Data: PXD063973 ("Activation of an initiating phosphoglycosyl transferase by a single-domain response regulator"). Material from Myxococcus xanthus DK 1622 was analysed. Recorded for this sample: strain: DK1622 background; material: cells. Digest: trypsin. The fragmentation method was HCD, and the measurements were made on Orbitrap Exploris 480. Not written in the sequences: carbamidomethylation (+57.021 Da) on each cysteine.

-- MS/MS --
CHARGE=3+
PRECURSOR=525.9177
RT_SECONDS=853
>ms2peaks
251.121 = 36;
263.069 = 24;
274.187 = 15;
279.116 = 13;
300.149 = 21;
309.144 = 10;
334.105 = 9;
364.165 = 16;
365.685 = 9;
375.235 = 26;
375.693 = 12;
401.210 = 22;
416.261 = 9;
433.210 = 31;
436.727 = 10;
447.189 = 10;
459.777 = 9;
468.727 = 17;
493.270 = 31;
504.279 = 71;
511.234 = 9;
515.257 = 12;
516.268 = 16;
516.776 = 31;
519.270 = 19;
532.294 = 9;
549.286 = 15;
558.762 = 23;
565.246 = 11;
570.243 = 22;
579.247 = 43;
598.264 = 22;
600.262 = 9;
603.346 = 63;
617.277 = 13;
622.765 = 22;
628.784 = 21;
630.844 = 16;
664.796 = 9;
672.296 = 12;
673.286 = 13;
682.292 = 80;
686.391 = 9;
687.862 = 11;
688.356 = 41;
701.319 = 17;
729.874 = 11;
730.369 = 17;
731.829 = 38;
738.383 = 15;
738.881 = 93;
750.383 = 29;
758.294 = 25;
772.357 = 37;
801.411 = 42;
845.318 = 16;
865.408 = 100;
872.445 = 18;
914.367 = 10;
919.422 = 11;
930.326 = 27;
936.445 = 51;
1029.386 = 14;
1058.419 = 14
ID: IVSCHDDSLDKVST, highly likely, 90%
PTMs: only the fixed ones; Calculated mass: 1574.7246 Da; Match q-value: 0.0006; Stretches of unproven order: S3-C4, H5-S8, D10-T14
Explained peaks: 549.29 y5, 558.76 y10^2+, 673.29 y12-18^2+, 682.29 y12^2+, 731.83 y13^2+, 914.37 b8
Looks chimeric with: LADM(ox)VETVR, 2+, precursor 525.27. Ions: 274.19 y2, 375.24 y3, 447.19 b4, 504.28 y4, 603.35 y5, 750.38 y6, 865.41 y7, 936.45 y8